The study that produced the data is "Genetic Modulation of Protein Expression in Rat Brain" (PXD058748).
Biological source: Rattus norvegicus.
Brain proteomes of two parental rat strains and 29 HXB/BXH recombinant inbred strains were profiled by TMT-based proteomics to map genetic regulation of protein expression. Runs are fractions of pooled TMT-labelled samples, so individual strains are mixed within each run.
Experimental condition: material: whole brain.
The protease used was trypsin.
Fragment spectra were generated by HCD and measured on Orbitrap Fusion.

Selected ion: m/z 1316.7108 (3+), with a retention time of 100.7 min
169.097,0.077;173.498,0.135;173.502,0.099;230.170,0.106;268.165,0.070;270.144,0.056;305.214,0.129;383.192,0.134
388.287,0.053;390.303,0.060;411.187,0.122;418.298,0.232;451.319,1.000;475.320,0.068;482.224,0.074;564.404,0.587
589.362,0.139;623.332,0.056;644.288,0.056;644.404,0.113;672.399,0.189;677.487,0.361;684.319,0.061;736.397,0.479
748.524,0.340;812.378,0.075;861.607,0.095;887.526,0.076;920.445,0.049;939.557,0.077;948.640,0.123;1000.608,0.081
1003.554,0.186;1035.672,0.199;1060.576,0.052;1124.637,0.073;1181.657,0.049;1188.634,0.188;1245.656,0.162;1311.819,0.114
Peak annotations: 451.32 y(1), 564.40 y(2), 677.49 y(3), 748.52 y(4), 861.61 y(5), 948.64 y(6), 1035.67 y(7), 1311.82 y(9), 418.30 b(1), 475.32 b(2), 589.36 b(4), 736.40 b(5), 1003.55 b(8), 1060.58 b(9), 1188.63 b(10), 1245.66 b(11), 672.40 b(5)-CH4SO, 939.56 b(8)-CH4SO, 1124.64 b(10)-CH4SO, 1181.66 b(11)-CH4SO, 390.30 a(1), 169.10 AP internal, 268.17 PGL internal, 383.19 PAVD internal, 411.19 PPTD internal, 482.22 PPTDA internal, 305.21 cleaved tag
Sequence: [+304.2071]-LGGGM[+15.9949]PGLGQGPPTDAPAVDTAEQVYISSLALLK[+304.2071] (90%)
Theoretical neutral mass: 3947.1211 Da; Precursor mass error: -2.7 ppm; Share of listed intensity explained: 84%; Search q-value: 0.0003; Species: Rattus norvegicus; Neutral mass: 3947.111 Da